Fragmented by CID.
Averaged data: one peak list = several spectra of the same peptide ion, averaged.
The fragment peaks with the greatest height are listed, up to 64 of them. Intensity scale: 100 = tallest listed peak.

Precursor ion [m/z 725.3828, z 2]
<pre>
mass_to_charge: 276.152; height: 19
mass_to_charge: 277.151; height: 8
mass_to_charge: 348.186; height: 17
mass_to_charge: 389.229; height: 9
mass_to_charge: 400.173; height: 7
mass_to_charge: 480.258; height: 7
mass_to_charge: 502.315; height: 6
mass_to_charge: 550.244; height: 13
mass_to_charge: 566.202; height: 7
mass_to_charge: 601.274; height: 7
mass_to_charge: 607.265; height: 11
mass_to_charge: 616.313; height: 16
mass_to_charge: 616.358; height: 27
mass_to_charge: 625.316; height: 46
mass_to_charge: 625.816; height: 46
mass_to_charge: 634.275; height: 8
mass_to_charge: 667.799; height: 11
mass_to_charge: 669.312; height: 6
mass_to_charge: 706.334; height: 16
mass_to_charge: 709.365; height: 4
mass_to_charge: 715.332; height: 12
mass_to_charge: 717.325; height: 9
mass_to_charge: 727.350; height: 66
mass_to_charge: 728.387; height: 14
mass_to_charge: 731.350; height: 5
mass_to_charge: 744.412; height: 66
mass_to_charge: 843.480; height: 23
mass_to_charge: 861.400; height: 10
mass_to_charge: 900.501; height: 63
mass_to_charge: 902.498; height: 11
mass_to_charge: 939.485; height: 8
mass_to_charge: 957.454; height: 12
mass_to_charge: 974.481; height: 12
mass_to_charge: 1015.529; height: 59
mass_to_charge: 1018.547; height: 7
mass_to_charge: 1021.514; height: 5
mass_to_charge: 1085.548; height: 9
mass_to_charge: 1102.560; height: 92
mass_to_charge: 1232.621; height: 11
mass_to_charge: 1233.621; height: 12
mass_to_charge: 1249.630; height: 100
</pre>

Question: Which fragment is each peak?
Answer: {"276.152": "y2 +EK", "389.229": "y3 +I", "502.315": "y4 +L", "616.358": "y5 +N", "744.412": "y6 +Q", "843.480": "y7 +V", "900.501": "y8 +G", "1015.529": "y9 +D", "1102.560": "y10 +S", "1249.630": "y11 +F", "625.316": "y11^2+", "348.186": "b3 +TVF", "550.244": "b5 +SD", "607.265": "b6 +G", "706.334": "b7 +V", "1085.548": "y10-NH3", "616.313": "y11-H2O^2+", "400.173": "int(DGVQ)", "277.151": "y2 M+1", "625.816": "y11^2+ M+1"}

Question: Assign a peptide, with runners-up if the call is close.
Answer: TVFSDGVQNLIEK
Posterior probability: 99%
Alternative assignments: -

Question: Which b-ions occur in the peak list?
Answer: b3, b5, b6 and b7.

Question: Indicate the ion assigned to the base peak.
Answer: At m/z 1249.630 the ion is y11, which denotes the last 11 residues (FSDGVQNLIEK), charge 1+.

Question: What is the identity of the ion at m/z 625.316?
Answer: m/z 625.316: y11^2+, the last 11 residues (FSDGVQNLIEK), charge 2+.